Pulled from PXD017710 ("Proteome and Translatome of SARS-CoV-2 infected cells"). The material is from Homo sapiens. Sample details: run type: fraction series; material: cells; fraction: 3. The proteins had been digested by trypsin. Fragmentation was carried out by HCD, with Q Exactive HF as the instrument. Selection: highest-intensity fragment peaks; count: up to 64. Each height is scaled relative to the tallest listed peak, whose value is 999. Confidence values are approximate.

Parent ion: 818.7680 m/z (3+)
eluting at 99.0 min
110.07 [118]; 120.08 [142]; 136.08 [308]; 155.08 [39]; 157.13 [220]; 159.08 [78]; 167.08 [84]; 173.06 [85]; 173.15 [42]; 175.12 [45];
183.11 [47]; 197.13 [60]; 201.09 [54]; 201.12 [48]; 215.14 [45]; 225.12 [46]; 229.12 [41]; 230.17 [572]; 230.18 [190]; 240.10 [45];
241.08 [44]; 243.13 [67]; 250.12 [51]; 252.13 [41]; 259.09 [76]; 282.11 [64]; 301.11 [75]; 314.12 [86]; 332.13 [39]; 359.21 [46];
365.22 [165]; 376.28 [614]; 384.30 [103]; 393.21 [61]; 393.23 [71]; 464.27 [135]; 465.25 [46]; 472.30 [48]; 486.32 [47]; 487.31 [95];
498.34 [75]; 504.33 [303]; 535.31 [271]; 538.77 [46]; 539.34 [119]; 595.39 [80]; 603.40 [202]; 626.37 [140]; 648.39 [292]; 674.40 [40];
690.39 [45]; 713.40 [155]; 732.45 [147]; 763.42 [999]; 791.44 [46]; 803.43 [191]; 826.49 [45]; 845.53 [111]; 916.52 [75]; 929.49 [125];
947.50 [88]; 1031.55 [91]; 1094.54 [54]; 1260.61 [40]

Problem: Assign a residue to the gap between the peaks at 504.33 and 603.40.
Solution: gap=99.07; residue=valine (V); residue mass=99.07

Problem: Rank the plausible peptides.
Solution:
1. [TMT6plex]-YAAIDPSM[Oxidation]VSAEELEVQK[TMT6plex] (confidence 0.99)

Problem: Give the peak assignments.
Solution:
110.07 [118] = ?; 120.08 [142] = ?; 136.08 [308] = imm. Y; 155.08 [39] = ?; 157.13 [220] = ?; 159.08 [78] = internal-SA; 167.08 [84] = ?; 173.06 [85] = ?; 173.15 [42] = ?; 175.12 [45] = ?;
183.11 [47] = ?; 197.13 [60] = ?; 201.09 [54] = internal-AE; 201.12 [48] = internal-ID-CO; 215.14 [45] = internal-EL-CO; 225.12 [46] = internal-EL-H2O; 229.12 [41] = internal-ID; 230.17 [572] = tag ion; 230.18 [190] = ?; 240.10 [45] = ?;
241.08 [44] = internal-EE-H2O; 243.13 [67] = internal-EL; 250.12 [51] = ?; 252.13 [41] = ?; 259.09 [76] = internal-EE; 282.11 [64] = ?; 301.11 [75] = ?; 314.12 [86] = internal-PSM[Oxidation]-H2O; 332.13 [39] = internal-PSM[Oxidation]; 359.21 [46] = ?;
365.22 [165] = ?; 376.28 [614] = y1; 384.30 [103] = ?; 393.21 [61] = ?; 393.23 [71] = b1; 464.27 [135] = b2; 465.25 [46] = ?; 472.30 [48] = ?; 486.32 [47] = y2-H2O; 487.31 [95] = y2-NH3;
498.34 [75] = ?; 504.33 [303] = y2; 535.31 [271] = b3; 538.77 [46] = ?; 539.34 [119] = ?; 595.39 [80] = ?; 603.40 [202] = y3; 626.37 [140] = ?; 648.39 [292] = b4; 674.40 [40] = ?;
690.39 [45] = ?; 713.40 [155] = ?; 732.45 [147] = y4; 763.42 [999] = b5; 791.44 [46] = ?; 803.43 [191] = ?; 826.49 [45] = ?; 845.53 [111] = y5; 916.52 [75] = ?; 929.49 [125] = b7-H2O;
947.50 [88] = b7; 1031.55 [91] = ?; 1094.54 [54] = b8; 1260.61 [40] = ?

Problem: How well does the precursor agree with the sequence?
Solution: Theory gives m/z 818.7661; the error is then +2.3 ppm.

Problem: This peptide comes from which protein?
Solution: Maspardin (SPG21, Q9NZD8), residues 281 to 298.

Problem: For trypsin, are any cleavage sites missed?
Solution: Count: 0.